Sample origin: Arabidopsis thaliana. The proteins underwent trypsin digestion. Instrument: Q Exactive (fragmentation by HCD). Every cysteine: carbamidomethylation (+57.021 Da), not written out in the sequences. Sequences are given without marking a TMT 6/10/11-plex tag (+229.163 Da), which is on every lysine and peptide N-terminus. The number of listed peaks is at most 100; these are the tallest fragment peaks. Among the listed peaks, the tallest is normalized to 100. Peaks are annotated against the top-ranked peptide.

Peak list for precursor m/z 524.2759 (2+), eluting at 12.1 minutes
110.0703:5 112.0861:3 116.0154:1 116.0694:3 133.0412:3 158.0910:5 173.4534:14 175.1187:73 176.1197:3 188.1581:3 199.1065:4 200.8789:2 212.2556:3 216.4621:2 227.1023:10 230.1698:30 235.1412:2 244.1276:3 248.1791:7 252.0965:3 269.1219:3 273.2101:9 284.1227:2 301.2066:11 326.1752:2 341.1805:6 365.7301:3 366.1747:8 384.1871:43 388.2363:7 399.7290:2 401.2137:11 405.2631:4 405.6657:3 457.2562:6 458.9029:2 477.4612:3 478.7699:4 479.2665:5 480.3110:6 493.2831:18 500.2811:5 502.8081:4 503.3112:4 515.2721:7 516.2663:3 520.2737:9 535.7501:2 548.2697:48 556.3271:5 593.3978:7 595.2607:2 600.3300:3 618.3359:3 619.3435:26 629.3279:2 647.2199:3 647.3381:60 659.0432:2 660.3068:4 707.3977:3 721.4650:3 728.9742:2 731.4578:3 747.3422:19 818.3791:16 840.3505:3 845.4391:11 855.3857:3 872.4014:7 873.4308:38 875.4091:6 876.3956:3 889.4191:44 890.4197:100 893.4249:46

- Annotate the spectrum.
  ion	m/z
y1	175.12
y3	401.21
y4	500.28
y5	660.31
y6	747.34
b1	301.21
b2	388.24
b3	548.27
b4	647.34
b6	873.43
y1-NH3	158.09
y3-NH3	384.19
b4-H2O	629.33
a1	273.21
a3	520.27
a4	619.34
a6	845.44
prec-H2O++	515.27
internal-PE-CO	199.11
internal-PE	227.10
Imm-R-NH3	112.09
Imm-C(cam)	133.04
tag ion	230.17
y1 iso1	176.12

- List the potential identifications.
  ASCVPER (prob. 0.95)